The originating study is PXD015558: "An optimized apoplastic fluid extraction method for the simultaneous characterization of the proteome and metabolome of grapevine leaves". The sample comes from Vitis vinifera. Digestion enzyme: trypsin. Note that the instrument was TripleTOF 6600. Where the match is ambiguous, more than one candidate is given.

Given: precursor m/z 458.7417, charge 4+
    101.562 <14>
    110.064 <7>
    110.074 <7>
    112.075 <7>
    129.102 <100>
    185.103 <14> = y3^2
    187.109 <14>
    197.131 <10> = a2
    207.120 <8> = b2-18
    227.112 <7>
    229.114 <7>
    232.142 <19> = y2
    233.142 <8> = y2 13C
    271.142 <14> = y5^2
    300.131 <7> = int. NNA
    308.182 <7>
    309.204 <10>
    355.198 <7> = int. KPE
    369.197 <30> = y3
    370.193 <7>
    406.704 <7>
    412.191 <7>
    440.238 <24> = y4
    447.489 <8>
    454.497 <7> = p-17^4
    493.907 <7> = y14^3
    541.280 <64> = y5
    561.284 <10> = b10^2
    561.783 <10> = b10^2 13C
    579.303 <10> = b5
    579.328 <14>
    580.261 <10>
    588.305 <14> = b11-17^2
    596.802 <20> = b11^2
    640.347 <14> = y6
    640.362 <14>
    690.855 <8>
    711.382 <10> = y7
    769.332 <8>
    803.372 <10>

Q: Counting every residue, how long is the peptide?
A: It has 17 residues.

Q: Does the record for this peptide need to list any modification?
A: Yes, it bears cyclisation to pyroglutamate on the N-terminus.

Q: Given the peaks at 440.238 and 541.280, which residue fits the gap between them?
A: The separation is 101.042, consistent with threonine (T) at residue mass 101.048.

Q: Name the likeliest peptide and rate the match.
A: {"(pyro)-QLKPEKGENNAVTAHGR": "high"}

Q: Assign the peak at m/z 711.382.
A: Identity of m/z 711.382: y7 - the last 7 residues (AVTAHGR), charge 1+.